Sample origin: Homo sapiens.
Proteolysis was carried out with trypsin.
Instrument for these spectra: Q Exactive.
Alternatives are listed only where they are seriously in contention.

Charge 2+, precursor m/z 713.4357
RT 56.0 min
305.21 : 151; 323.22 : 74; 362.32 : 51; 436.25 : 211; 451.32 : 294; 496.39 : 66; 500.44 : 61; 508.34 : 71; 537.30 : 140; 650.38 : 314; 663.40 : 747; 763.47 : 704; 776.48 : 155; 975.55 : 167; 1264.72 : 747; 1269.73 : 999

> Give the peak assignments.
451.32 y1+, 663.40 y3+, 776.48 y4+, 436.25 b1+, 537.30 b2+, 650.38 b3+, 763.47 b4+, 975.55 b6+, 305.21 whole tag

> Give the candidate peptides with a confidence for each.
[+304.2071]-MTILPDK[+304.2071] (98%)